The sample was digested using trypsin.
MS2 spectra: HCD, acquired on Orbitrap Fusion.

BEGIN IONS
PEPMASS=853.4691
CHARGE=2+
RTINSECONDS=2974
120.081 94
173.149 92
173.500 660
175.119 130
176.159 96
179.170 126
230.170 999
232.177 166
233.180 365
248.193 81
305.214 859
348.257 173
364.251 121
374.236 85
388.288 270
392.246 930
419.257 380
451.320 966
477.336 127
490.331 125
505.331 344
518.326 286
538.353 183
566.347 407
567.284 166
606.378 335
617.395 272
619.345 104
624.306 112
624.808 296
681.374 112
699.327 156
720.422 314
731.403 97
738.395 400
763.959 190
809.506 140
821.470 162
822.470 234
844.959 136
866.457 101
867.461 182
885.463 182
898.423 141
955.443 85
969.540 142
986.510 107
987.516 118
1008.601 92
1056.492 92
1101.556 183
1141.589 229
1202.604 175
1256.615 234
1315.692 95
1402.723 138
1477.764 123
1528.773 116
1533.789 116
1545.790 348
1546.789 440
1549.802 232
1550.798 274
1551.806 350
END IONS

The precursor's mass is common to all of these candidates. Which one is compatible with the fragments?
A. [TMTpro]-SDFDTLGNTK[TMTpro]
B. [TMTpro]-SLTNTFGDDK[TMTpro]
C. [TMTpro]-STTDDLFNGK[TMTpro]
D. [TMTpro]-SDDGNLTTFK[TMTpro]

The answer is [TMTpro]-SLTNTFGDDK[TMTpro], option B.

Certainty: 99%
Labelled peaks: y1 = 451.320; y2 = 566.347; y3 = 681.374; y4 = 738.395; y5 = 885.463; y6 = 986.510; b1 = 392.246; b2 = 505.331; b3 = 606.378; b4 = 720.422; b5 = 821.470; y5-H2O = 867.461; a1 = 364.251; a2 = 477.336; prec-NH3(2+) = 844.959; imm F = 120.081; cleaved tag = 305.214; y6 M+1 = 987.516